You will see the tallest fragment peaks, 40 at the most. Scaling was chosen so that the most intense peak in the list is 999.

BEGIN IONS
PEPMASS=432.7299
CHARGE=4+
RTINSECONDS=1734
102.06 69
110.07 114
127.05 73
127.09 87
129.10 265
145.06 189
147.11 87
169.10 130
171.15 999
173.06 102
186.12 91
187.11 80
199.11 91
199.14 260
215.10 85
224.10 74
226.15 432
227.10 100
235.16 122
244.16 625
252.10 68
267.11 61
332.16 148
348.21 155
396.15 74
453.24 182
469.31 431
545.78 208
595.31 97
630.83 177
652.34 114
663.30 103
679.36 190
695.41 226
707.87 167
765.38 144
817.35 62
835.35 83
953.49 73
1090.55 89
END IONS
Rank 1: VVDGPAVHEEPEPKPK
P(correct): 0.99
PTMs: none
Chemical formula: C77H122N20O25
Theoretical neutral mass: 1726.8890 Da
Precursor error: +0.9 ppm
Matched intensity: 87%
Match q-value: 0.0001
Order not fixed by the main ion series: P11-E12, P13-K14
Labelled peaks: {"102.06": "immonium E", "110.07": "immonium H", "129.10": "y1-H2O", "145.06": "internal DG-CO", "147.11": "y1", "169.10": "internal PA", "171.15": "a2", "173.06": "internal DG", "187.11": "internal VD-CO", "199.11": "internal EP-CO", "199.14": "b2", "215.10": "internal VD", "226.15": "y2-H2O", "227.10": "internal EP", "235.16": "y4(2+)", "244.16": "y2", "267.11": "internal HE", "348.21": "y6(2+)", "396.15": "internal HEE", "453.24": "y12(3+)", "469.31": "y4", "545.78": "y9(2+)", "595.31": "y10(2+)", "630.83": "y11(2+)", "679.36": "y12(2+)", "695.41": "y6", "707.87": "y13(2+)", "765.38": "y14(2+)", "953.49": "y8", "1090.55": "y9"}

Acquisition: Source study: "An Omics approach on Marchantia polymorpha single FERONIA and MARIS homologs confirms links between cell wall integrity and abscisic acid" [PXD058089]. Species sampled: Marchantia polymorpha. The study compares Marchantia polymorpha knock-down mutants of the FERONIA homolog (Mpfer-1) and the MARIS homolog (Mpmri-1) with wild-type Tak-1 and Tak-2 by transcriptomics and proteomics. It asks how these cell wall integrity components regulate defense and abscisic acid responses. Recorded for this sample: run type: fraction series; material: thallus with rhizoids; pooled conditions: Tak-1, Tak-2, Mpfer-1, Mpmri-1; extract: strong cation exchange fractionation; fraction: SCX fraction 7. Digestion: trypsin. Recorded with HCD fragmentation (instrument: Q Exactive Plus).